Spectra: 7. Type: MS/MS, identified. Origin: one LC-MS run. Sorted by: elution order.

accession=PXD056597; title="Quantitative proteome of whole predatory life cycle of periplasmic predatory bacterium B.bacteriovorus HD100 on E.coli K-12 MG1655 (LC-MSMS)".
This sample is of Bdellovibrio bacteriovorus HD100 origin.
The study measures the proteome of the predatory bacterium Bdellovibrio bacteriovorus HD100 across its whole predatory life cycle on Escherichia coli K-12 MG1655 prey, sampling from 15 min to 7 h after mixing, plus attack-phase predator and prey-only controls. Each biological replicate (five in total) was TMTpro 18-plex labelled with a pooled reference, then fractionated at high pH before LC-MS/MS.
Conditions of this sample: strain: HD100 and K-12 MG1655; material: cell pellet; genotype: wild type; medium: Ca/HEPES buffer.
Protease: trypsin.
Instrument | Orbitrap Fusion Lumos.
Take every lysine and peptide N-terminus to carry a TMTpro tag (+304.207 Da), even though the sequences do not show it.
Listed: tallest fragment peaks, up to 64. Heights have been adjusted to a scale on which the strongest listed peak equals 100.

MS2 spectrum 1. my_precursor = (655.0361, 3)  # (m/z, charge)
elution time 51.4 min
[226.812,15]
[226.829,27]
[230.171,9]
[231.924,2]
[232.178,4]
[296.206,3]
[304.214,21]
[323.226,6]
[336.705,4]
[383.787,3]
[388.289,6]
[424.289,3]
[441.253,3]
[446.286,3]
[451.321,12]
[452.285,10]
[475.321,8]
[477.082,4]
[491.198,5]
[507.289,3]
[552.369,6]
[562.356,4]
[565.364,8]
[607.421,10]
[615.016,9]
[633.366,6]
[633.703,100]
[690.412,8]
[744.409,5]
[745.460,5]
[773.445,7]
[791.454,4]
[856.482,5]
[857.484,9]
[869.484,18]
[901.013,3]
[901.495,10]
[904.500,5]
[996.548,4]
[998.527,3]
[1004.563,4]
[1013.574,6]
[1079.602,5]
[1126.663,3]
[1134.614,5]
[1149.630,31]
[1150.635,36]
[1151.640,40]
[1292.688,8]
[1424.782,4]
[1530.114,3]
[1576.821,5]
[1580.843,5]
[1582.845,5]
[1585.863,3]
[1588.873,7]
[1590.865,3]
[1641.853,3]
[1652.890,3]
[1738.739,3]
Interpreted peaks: 607.421: y2; 304.214: y2 2+; 1013.574: y6; 507.289: y6 2+; 1126.663: y7; 475.321: b2; 562.356: b3; 690.412: b4; 996.548: y6-NH3; 1424.782: y10-CH4SO; 773.445: b5-CH4SO; 1292.688: b10-CH4SO; 633.703: precursor-CH4SO 3+
Candidates, best first:
* GISQM[Oxidation]IYGADKR (fairly confident, 90%)
Molecular formula: C73[13C]14H145N19[15N]4O25S
Mass error: +0.6 ppm
Species: Bdellovibrio bacteriovorus

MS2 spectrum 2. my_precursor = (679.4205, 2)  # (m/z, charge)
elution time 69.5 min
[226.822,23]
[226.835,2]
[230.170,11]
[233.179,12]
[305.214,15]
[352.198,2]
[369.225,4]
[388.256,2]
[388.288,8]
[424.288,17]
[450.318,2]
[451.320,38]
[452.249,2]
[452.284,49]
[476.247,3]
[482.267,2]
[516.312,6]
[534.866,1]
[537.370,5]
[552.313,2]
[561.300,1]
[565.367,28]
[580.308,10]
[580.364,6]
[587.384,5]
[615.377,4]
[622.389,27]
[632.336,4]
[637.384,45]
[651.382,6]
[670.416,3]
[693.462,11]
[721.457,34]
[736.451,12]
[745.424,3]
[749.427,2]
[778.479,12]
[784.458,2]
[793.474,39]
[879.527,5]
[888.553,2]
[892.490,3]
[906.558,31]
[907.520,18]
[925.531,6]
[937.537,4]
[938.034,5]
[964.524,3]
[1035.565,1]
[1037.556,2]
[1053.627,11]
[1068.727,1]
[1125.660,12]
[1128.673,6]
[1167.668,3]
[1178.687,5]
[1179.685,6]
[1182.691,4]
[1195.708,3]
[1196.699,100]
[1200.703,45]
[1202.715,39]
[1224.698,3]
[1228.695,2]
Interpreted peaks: 451.320: y1; 580.364: y2; 637.384: y3; 736.451: y4; 793.474: y5; 906.558: y6; 452.284: b1; 565.367: b2; 622.389: b3; 721.457: b4; 778.479: b5; 907.520: b6; 888.553: y6-H2O; 424.288: a1; 537.370: a2; 693.462: a4; 879.527: a6; 670.416: precursor-H2O 2+; 305.214: tag ion
Candidates, best first:
* FLGVGEK (confident, 99%)
Molecular formula: C51[13C]14H106N10[15N]4O16
Mass error: +0.2 ppm
Species: Bdellovibrio bacteriovorus

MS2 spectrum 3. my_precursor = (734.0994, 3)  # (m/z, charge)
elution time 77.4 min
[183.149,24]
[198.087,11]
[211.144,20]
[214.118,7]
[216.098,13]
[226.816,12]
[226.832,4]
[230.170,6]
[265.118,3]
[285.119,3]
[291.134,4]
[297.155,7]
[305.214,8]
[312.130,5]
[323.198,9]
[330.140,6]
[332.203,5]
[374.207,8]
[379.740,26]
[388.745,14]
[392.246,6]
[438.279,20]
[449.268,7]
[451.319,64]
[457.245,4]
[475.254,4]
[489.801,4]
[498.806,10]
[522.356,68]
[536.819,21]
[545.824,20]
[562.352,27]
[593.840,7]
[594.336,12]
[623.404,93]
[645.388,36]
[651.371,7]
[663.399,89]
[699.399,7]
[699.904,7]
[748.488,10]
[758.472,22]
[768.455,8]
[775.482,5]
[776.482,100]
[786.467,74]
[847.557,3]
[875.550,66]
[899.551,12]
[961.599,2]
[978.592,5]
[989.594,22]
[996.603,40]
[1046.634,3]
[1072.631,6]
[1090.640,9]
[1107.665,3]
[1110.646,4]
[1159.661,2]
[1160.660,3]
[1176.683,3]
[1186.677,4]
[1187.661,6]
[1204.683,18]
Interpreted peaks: 451.319: y1; 522.356: y2; 623.404: y3; 786.467: y4; 899.551: y5; 996.603: y6; 498.806: y6 2+; 1110.646: y7; 392.246: b1; 449.268: b2; 562.352: b3; 663.399: b4; 776.482: b5; 875.550: b6; 989.594: b7; 1090.640: b8; 1204.683: b9; 768.455: y4-H2O; 978.592: y6-H2O; 489.801: y6-H2O 2+; 645.388: b4-H2O; 758.472: b5-H2O; 1072.631: b8-H2O; 1186.677: b9-H2O; 1187.661: b9-NH3; 748.488: a5; 847.557: a6; 961.599: a7; 1176.683: a9; 183.149: int(PL-CO); 198.087: int(NT-H2O); 211.144: int(PL); 214.118: int(VN); 216.098: int(NT); 265.118: int(YT); 312.130: int(NTN-H2O); 330.140: int(NTN); 374.207: int(PLY); 475.254: int(PLYT); 305.214: tag ion
Candidates, best first:
* SGLTIVNTNPLYTAK (confident, 99%)
Molecular formula: C87[13C]14H168N20[15N]4O29
Mass error: +0.2 ppm
Species: Bdellovibrio bacteriovorus

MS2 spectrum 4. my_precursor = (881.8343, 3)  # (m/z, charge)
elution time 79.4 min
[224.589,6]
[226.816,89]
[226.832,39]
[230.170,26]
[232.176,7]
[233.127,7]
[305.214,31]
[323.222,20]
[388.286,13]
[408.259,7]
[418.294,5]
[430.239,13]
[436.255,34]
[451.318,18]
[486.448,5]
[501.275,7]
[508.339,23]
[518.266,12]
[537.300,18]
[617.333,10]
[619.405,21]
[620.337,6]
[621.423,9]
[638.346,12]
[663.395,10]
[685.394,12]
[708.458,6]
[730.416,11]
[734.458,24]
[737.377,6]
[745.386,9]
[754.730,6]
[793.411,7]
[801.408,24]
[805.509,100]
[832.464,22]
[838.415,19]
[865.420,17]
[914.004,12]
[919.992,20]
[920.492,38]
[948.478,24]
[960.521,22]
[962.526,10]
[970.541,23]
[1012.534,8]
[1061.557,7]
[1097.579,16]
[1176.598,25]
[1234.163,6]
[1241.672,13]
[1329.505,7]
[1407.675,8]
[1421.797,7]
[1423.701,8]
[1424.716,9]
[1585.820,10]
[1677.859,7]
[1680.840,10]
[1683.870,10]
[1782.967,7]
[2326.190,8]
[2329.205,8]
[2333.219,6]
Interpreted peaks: 451.318: y1; 508.339: y2; 621.423: y3; 708.458: y4; 805.509: y5; 619.405: y6 2+; 734.458: y8 2+; 436.255: b1; 537.300: b2; 638.346: b3; 801.408: b4; 948.478: b5; 1061.557: b6; 1176.598: b7; 919.992: b10 2+; 620.337: b3-H2O; 408.259: a1; 663.395: int(TEK); 305.214: tag ion; 920.492: b10 2+ 13C
Candidates, best first:
* MTTYFLDTEKPSLGK (confident, 99%)
Molecular formula: C102[13C]21H198N20[15N]6O34S
Mass error: -0.0 ppm
Species: Bdellovibrio bacteriovorus

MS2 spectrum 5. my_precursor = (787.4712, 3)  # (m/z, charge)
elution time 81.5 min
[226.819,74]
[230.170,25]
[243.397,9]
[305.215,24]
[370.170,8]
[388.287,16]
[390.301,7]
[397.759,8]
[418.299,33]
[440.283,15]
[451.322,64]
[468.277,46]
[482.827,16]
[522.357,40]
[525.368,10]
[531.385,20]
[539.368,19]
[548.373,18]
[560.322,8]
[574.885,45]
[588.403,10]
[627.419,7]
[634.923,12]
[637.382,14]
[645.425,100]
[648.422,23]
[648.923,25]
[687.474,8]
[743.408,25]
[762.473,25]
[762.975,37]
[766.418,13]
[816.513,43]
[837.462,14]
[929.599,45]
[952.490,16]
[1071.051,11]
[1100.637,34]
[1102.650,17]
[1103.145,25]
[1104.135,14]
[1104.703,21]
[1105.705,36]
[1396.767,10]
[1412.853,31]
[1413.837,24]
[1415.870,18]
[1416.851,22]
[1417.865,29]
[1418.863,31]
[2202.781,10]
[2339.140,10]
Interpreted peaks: 451.322: y1; 522.357: y2; 637.382: y3; 766.418: y4; 837.462: y5; 952.490: y6; 1396.767: y10; 482.827: b3 2+; 539.368: b4 2+; 574.885: b5 2+; 648.422: b6 2+; 762.473: b8 2+; 305.215: tag ion; 648.923: b6 2+ 13C; 762.975: b8 2+ 13C
Candidates, best first:
* QKVLAFLDAEDAK (confident, 99%)
Molecular formula: C89[13C]21H181N19[15N]6O30
Mass error: -0.6 ppm
Species: Bdellovibrio bacteriovorus

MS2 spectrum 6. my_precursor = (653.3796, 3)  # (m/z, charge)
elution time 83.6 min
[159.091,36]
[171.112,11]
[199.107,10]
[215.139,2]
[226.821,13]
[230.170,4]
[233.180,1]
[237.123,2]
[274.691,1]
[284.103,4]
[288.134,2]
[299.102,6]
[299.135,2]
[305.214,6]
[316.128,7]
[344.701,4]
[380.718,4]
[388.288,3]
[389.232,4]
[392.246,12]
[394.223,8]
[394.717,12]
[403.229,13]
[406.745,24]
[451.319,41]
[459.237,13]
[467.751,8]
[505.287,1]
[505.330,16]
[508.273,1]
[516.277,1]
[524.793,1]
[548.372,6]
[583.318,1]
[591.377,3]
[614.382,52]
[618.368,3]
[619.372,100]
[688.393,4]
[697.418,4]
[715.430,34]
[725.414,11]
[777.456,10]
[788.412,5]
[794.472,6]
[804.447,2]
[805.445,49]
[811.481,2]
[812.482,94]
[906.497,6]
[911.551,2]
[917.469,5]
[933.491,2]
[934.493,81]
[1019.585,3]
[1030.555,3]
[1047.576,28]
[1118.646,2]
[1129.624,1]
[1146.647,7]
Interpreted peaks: 451.319: y1; 614.382: y2; 715.430: y3; 812.482: y4; 406.745: y4 2+; 911.551: y5; 392.246: b1; 505.330: b2; 619.372: b3; 805.445: b4; 934.493: b5; 1047.576: b6; 1146.647: b7; 697.418: y3-H2O; 794.472: y4-H2O; 917.469: b5-NH3; 1030.555: b6-NH3; 1129.624: b7-NH3; 591.377: a3; 777.456: a4; 906.497: a5; 1019.585: a6; 1118.646: a7; 171.112: int(PT-CO); 199.107: int(PT); 288.134: int(WE-CO); 316.128: int(WE); 159.091: imm. W; 305.214: tag ion
Candidates, best first:
* SLNWELVPTYK (confident, 99%)
Molecular formula: C80[13C]14H146N16[15N]4O24
Mass error: -0.0 ppm
Species: Bdellovibrio bacteriovorus

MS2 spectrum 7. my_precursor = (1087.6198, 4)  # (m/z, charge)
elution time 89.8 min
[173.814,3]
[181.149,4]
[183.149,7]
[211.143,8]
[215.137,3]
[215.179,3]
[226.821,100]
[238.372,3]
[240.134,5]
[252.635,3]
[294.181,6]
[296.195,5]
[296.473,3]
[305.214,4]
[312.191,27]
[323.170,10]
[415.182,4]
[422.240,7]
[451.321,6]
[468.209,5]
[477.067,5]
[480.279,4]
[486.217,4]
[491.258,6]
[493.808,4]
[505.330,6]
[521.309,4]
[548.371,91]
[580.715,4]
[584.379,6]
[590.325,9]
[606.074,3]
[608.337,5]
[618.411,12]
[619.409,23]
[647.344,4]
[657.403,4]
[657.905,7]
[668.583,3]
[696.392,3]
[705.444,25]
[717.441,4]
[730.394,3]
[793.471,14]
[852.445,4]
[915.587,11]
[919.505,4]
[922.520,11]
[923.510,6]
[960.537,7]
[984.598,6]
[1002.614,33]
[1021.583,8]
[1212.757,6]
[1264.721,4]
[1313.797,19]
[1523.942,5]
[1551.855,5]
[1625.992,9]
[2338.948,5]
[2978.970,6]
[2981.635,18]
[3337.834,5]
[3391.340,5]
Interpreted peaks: 451.321: y1; 548.371: y2; 619.409: y3; 793.471: y5; 922.520: y6; 1021.583: y7; 1264.721: y10; 505.330: b2; 618.411: b3; 705.444: b4; 915.587: b6; 1002.614: b7; 1212.757: b9; 1313.797: b10; 1523.942: b12; 984.598: b7-H2O; 183.149: int(PL-CO); 211.143: int(PL); 215.137: int(LT); 240.134: int(APA); 294.181: int(PLT-H2O); 296.195: int(PVV); 312.191: int(PLT); 415.182: int(PTES); 480.279: int(PLTPA); 486.217: int(PTESA); 305.214: tag ion
Candidates, best first:
* TVISPLSPLTPLTPAPAATVPTESAPVVAATAVESSAPK (fairly confident, 90%)
Molecular formula: C184[13C]14H330N42[15N]4O61
Mass error: +0.4 ppm
Species: Bdellovibrio bacteriovorus